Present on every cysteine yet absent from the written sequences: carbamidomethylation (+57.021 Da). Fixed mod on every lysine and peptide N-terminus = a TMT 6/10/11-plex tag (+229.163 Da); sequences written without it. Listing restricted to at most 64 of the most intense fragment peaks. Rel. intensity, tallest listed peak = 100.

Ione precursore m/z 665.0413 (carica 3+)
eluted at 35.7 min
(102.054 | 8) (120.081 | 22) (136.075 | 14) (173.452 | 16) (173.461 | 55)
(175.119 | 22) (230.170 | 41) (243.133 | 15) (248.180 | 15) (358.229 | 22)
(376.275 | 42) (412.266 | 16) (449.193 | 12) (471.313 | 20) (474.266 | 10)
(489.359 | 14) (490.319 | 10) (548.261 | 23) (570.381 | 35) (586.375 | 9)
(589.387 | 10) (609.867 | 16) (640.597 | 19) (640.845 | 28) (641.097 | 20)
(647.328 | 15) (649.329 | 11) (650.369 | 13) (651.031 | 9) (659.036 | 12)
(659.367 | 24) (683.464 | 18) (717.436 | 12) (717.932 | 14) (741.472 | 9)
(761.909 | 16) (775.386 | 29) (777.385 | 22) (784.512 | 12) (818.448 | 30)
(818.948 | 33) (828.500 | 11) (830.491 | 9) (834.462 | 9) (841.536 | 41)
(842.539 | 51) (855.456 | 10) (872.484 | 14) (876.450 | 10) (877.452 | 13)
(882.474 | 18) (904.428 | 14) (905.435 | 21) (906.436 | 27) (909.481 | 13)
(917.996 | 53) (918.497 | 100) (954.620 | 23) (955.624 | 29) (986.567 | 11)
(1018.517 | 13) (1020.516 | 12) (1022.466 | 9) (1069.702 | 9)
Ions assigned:
ion	m/z
y_1	175.119
tag ion	230.170
b_1	358.229
y_3	449.193
b_2	471.313
y_4	548.261
b_3	570.381
y_5	647.328
precursor-H2O^3	659.036
precursor-NH3^3	659.367
b_4	683.464
y_13^2	761.909
y_6	775.386
b_5	784.512
y_14^2	818.448
y_14^2 M+1	818.948
b_6	841.536
b_7	954.620
y_8-NH3	1022.466
Candidate: QIVLTGILEQVVNCR with a sodium ion in place of a proton (+21.982 Da) (unlocalised) (0.90)
From protein: Vacuolar protein sorting-associated protein 35 (VPS35, Q96QK1)

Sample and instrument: Sampled organism(s): Homo sapiens. Digest: trypsin. Acquisition: HCD on Orbitrap Fusion.